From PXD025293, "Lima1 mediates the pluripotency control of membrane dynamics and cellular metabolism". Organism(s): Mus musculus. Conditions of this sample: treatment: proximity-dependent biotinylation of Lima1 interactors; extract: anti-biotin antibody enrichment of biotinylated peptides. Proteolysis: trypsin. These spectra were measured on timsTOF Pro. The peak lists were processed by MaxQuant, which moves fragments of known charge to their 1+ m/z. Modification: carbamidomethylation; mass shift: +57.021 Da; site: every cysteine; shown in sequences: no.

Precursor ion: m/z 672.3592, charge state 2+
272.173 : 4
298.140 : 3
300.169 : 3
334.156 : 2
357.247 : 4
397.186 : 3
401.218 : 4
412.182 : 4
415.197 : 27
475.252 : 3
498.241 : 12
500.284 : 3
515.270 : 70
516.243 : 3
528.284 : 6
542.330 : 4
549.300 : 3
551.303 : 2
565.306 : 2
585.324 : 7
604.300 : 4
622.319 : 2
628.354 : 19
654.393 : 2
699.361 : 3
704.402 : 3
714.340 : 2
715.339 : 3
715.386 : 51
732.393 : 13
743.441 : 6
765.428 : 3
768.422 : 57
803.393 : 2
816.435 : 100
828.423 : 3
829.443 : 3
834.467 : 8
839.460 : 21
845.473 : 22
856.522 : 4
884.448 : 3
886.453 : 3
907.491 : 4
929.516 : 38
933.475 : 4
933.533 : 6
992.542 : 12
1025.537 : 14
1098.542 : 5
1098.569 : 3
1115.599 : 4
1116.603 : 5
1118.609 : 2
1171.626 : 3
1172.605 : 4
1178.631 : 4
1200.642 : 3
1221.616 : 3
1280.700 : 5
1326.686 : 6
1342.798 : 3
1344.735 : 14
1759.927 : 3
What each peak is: y4 (515.270) | y5 (628.354) | y6 (715.386) | y7 (816.435) | y8 (929.516) | y9 (1115.599) | b3 (415.197) | b4 (528.284) | b7 (829.443) | y4-NH3 (498.241) | y9-NH3 (1098.569) | y9-H2O^2 (549.300) | b3-H2O (397.186) | a4 (500.284) | int. WL-CO (272.173) | int. WL (300.169) | int. WLT (401.218) | int. DWLT (516.243) | y9 iso1 (1116.603)
Peptide candidates:
1) LDWLTSIPWGR: confident
PTMs: none
Chemical formula: C64H94N16O16
Calculated mass: 1342.7034 Da
Precursor error: +0.4 ppm
Protein: Lon protease homolog, mitochondrial (Lonp1, Q8CGK3)
Protein positions: 451-461
Taxon: Mus musculus
Precursor neutral mass: 1342.704 Da
Residues the ladder does not order: L1-D2, P8-R11